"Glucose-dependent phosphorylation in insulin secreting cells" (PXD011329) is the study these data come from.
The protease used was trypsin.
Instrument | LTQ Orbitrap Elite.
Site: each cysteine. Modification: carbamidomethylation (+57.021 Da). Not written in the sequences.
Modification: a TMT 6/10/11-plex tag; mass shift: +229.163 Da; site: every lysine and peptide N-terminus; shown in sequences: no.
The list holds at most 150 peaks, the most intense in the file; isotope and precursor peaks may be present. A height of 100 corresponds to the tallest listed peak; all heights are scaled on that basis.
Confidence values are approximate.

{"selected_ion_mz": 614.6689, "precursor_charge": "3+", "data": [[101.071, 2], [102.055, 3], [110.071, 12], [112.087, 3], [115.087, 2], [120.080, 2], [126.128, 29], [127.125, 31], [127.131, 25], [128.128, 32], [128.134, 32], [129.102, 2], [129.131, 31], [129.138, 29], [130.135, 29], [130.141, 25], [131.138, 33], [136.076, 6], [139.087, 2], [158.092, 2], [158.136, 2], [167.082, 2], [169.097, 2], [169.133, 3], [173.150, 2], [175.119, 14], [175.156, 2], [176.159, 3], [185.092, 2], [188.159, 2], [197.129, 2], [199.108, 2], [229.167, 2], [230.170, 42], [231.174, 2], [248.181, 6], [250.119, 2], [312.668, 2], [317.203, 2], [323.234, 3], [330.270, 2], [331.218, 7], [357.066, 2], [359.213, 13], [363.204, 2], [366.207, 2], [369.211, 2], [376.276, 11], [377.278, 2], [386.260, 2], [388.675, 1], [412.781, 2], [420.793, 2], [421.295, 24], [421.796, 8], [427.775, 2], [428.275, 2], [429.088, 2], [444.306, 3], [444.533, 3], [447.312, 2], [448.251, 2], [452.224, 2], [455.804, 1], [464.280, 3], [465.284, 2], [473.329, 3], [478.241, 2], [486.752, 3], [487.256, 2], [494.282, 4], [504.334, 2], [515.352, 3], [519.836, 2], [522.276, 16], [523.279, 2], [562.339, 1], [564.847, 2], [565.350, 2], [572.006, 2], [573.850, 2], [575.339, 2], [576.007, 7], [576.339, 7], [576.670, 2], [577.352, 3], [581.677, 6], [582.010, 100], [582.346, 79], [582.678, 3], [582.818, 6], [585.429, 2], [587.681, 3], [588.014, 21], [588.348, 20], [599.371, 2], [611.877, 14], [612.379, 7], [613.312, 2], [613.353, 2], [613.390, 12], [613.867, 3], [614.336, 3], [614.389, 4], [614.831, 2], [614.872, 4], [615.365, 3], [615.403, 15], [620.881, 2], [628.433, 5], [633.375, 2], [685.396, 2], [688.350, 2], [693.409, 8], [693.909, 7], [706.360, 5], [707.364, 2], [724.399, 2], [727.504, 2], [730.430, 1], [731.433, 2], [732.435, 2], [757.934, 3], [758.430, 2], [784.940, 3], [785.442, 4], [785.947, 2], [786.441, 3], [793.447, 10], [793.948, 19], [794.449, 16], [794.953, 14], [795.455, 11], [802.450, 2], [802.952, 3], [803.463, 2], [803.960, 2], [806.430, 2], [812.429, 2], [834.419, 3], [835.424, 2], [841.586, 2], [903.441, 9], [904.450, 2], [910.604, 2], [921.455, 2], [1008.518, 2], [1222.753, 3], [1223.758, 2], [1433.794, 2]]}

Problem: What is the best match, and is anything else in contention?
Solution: {"EYPSQS[Phospho]PVLKR": "99%"}

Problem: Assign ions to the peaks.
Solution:
ion	m/z
imm. Q	101.07
imm. E	102.06
imm. R-NH3	112.09
reporter	126.13
reporter	127.13
reporter	127.13
reporter	128.13
reporter	128.13
reporter	129.13
reporter	129.14
reporter	130.14
reporter	130.14
reporter	131.14
imm. Y	136.08
y1-NH3	158.09
int. PS-H2O	167.08
int. PV-CO	169.13
y1	175.12
int. PS	185.09
int. PV	197.13
tag ion	230.17
tag ion 13C	231.17
y3²⁺	323.23
a1	331.22
b1	359.21
y5-NH3²⁺	412.78
y5²⁺	421.30
y5²⁺ 13C	421.80
y6-H3PO4²⁺	455.80
a2	494.28
y2-NH3	515.35
y7-H3PO4²⁺	519.84
b2	522.28
b2 13C	523.28
precursor-H3PO4³⁺	582.01
precursor-H3PO4³⁺ 13C	582.35
precursor-H3PO4³⁺ 13C2	582.68
y9-H3PO4²⁺	611.88
y9-H3PO4²⁺ 13C	612.38
y3-NH3	628.43
b4-H2O	688.35
y10-H3PO4²⁺	693.41
y10-H3PO4²⁺ 13C	693.91
b4	706.36
b4 13C	707.36
y4-NH3	727.50
a5	806.43
b5	834.42
b5 13C	835.42
y5	841.59
b6-H3PO4	903.44
b6-H3PO4 13C	904.45
y6-H3PO4	910.60
y9-H3PO4	1222.75
y9-H3PO4 13C	1223.76

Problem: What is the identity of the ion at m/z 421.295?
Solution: m/z 421.295 = y5²⁺; the last 5 residues (PVLKR), charge 2+.

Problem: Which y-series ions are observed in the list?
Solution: y1, y3 and y5.

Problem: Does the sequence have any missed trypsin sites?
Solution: The peptide has 1, after K10.

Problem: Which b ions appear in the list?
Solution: b1, b2, b4 and b5.